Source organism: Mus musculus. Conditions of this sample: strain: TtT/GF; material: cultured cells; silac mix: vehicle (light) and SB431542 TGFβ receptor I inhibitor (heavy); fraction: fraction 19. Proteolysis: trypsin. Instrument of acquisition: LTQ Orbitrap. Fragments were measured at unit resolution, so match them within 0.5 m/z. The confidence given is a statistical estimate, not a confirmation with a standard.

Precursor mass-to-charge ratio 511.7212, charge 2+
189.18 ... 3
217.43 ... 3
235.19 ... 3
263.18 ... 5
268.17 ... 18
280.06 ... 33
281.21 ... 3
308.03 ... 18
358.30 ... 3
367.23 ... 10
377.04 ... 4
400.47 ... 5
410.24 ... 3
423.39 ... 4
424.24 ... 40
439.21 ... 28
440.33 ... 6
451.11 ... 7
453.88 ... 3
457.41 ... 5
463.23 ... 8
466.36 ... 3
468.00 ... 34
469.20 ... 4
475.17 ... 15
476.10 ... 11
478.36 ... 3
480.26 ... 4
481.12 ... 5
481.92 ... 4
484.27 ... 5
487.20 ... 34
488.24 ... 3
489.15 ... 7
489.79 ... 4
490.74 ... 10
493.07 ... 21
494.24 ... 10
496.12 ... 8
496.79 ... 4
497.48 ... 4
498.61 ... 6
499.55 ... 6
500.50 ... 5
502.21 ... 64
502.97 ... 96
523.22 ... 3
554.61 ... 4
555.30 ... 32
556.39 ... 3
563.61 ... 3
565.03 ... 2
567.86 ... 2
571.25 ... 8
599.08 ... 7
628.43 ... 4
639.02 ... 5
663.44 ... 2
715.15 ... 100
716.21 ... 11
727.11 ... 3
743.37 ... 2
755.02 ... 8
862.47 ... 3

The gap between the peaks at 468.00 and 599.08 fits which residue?
Subtraction gives 131.08, which matches the residue mass of methionine (M) (131.04).

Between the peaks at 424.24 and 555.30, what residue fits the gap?
The gap comes to 131.06. The residue that fits is methionine (M), residue mass 131.04.

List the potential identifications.
C(cam)FC(cam)MGVSR(+6)
Match confidence: very high, 99%
Alternatives: none found

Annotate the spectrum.
715.15 y6
502.97 p-H2O 2+
424.24 y4
468.00 b3
280.06 a2
555.30 y5
268.17 y2
308.03 b2
716.21 y6 13C
367.23 y3
755.02 b6
599.08 b4
469.20 b3 13C
556.39 y5 13C
862.47 y7

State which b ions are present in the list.
b2, b3, b4 and b6.

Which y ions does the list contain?
y2, y3, y4, y5, y6 and y7.